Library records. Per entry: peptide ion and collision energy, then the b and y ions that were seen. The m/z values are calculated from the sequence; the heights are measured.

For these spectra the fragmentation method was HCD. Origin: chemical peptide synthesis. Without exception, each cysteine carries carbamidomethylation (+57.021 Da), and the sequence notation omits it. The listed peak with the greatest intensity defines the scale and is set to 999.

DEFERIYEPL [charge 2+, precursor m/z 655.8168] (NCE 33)
132.102 60 y1
229.155 999 y2
245.077 80 b2
677.289 60 b5
790.373 40 b6
919.488 20 y7
953.436 70 b7
1066.557 40 y8
1082.479 320 b8

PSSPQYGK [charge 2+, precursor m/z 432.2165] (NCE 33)
147.113 609 y1
185.092 440 b2
204.134 330 y2
272.124 80 b3
296.658 110 y5^2
367.198 709 y3
495.256 120 y4
497.235 120 b5
592.309 779 y5
679.341 430 y6
766.373 999 y7

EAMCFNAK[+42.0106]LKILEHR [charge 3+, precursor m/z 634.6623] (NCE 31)
175.119 200 y1
201.087 270 b2
312.178 350 y2
398.245 30 y6^2
441.220 140 y3
539.840 170 y8^2
554.305 310 y4
575.359 310 y9^2
632.380 579 y10^2
667.389 270 y5
705.914 909 y11^2
785.930 999 y12^2
795.484 240 y6
851.450 310 y13^2
886.969 30 y14^2
908.568 220 y7
1078.673 90 y8
1149.710 80 y9

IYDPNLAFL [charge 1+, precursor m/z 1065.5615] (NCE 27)
277.155 20 b2
279.170 50 y2
350.207 20 y3
392.182 210 b3
463.292 30 y4
489.234 20 b4
603.277 480 b5
674.387 519 y6
716.361 769 b6
787.398 999 b7
789.414 70 y7
934.467 420 b8